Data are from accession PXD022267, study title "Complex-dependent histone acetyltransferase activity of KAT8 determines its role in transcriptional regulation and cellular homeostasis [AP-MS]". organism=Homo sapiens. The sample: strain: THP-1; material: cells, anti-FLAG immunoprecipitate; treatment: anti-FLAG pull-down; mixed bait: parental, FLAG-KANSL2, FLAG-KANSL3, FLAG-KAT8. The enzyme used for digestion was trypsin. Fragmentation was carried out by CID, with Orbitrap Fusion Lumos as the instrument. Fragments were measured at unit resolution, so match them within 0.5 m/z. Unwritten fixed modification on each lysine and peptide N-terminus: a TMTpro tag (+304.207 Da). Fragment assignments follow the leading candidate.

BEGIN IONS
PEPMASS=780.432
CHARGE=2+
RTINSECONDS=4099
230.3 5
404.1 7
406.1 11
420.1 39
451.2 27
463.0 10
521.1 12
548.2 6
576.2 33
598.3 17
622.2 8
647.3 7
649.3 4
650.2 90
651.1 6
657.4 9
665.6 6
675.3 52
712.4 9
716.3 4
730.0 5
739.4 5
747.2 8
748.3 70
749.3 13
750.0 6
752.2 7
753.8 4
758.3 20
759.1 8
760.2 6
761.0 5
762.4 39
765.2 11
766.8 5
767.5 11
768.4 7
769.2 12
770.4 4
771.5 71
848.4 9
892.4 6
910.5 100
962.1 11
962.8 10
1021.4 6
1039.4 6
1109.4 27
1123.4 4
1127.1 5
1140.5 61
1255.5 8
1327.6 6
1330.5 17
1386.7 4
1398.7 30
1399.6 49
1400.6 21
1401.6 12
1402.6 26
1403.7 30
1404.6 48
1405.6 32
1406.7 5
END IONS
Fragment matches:
y1+: 451.2
y2+: 598.3
y3+: 712.4
y5+: 910.5
y6+: 1039.4
y7+: 1140.5
b1+: 420.1
b2+: 521.1
b3+: 650.2
b4+: 747.2
b5+: 848.4
b7+: 1109.4
y5-H2O+: 892.4
y6-H2O+: 1021.4
y7-NH3+: 1123.4
a3+: 622.2
precursor-H2O++: 771.5
b3+ M+1: 651.1
Top candidate: DTEPTNFK, probability 0.99
Mods: only the fixed ones
Calculated mass: 1558.8488 Da
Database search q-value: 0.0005
Protein's organism: Homo sapiens